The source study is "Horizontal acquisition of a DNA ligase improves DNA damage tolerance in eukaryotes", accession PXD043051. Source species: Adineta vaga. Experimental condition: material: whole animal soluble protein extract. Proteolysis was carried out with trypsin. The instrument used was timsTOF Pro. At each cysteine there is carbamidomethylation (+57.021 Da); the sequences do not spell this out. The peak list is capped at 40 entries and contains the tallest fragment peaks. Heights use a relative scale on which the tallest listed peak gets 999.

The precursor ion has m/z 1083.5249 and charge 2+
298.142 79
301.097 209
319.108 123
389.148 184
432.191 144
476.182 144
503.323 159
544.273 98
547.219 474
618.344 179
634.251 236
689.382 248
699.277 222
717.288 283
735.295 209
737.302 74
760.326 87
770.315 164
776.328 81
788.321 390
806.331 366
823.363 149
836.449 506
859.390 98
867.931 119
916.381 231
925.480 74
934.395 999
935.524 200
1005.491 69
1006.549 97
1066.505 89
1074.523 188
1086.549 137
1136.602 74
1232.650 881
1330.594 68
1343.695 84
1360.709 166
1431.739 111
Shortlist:
1. ASCIDSTAQPEAVFADEVKK: very high, 99%
Mods: only the fixed ones
Chemical formula: C92H148N24O34S
Calculated mass: 2165.0310 Da
Matched intensity: 84%
Bond coverage: 13 of 19
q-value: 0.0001
Stretches of unproven order: A1-C3, P10-E11, E17-K20
Peak identities: 934.395 [b9] | 1232.650 [y11] | 836.449 [y7] | 547.219 [b5] | 788.321 [b8-18] | 806.331 [b8] | 717.288 [b7-18] | 689.382 [y6] | 634.251 [b6] | 916.381 [b9-18] | 301.097 [b3-18] | 735.295 [b7] | 935.524 [y8] | 1074.523 [p-18^2+] | 389.148 [int. CID] | 618.344 [y5] | 1360.709 [y12] | 503.323 [y4] | 432.191 [b4] | 476.182 [int. SCID] | 319.108 [b3] | 867.931 [y16^2+] | 1431.739 [y13] | 544.273 [int. PEAVF] | 1006.549 [y9] | 1343.695 [y12-17] | 298.142 [int. PEA] | 1330.594 [b13]